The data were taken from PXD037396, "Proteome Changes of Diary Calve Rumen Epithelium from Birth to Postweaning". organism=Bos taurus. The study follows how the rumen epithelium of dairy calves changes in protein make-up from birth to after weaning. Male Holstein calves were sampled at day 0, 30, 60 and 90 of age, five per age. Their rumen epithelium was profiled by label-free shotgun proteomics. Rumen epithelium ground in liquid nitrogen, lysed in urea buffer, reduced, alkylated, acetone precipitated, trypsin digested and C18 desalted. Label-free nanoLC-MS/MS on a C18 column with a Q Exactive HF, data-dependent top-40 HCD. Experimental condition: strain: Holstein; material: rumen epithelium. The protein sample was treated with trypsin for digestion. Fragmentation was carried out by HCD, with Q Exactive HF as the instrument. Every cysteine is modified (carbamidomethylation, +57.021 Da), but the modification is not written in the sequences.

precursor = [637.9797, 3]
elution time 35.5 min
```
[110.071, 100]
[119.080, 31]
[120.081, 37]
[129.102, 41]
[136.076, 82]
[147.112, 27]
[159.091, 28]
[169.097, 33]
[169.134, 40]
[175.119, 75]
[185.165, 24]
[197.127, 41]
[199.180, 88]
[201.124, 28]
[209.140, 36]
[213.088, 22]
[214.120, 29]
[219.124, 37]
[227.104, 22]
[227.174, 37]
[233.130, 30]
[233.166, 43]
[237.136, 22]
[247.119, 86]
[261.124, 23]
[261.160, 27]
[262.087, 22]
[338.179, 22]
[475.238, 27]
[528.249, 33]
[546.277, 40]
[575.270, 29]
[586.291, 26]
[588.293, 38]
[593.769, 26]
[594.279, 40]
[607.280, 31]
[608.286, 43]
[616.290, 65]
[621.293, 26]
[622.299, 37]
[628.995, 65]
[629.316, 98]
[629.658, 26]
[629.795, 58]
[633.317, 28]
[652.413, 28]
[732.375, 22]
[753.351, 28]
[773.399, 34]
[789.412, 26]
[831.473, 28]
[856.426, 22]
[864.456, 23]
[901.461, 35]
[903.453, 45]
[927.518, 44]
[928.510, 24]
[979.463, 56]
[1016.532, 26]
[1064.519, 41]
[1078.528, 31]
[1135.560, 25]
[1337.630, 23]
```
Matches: {"LLYGQDSAYQNIAHYR": "99%"}
Mods: none
Formula: C86H126N24O26
Monoisotopic mass: 1910.9275 Da
Precursor mass error: -5.4 ppm
Intensity explained: 26%
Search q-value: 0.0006
Source protein: EMD protein (EMD, Q3SX08)
Protein positions: 153-168
Taxon: Bos taurus
Order taken from the database: Y3-Q5, D6-S7, N11-I12
Fragment annotation:
```
[110.071, 100] (Imm-H)
[119.080, 31] (none)
[120.081, 37] (none)
[129.102, 41] (none)
[136.076, 82] (Imm-Y)
[147.112, 27] (none)
[159.091, 28] (none)
[169.097, 33] (none)
[169.134, 40] (none)
[175.119, 75] (y1)
[185.165, 24] (none)
[197.127, 41] (none)
[199.180, 88] (a2)
[201.124, 28] (none)
[209.140, 36] (none)
[213.088, 22] (none)
[214.120, 29] (none)
[219.124, 37] (none)
[227.104, 22] (none)
[227.174, 37] (b2)
[233.130, 30] (none)
[233.166, 43] (none)
[237.136, 22] (none)
[247.119, 86] (none)
[261.124, 23] (none)
[261.160, 27] (none)
[262.087, 22] (none)
[338.179, 22] (y2)
[475.238, 27] (y3)
[528.249, 33] (none)
[546.277, 40] (y4)
[575.270, 29] (none)
[586.291, 26] (none)
[588.293, 38] (none)
[593.769, 26] (none)
[594.279, 40] (none)
[607.280, 31] (none)
[608.286, 43] (none)
[616.290, 65] (none)
[621.293, 26] (none)
[622.299, 37] (none)
[628.995, 65] (none)
[629.316, 98] (none)
[629.658, 26] (none)
[629.795, 58] (none)
[633.317, 28] (none)
[652.413, 28] (none)
[732.375, 22] (none)
[753.351, 28] (none)
[773.399, 34] (y6)
[789.412, 26] (none)
[831.473, 28] (none)
[856.426, 22] (none)
[864.456, 23] (none)
[901.461, 35] (y7)
[903.453, 45] (none)
[927.518, 44] (none)
[928.510, 24] (none)
[979.463, 56] (none)
[1016.532, 26] (none)
[1064.519, 41] (y8)
[1078.528, 31] (none)
[1135.560, 25] (y9)
[1337.630, 23] (y11)
```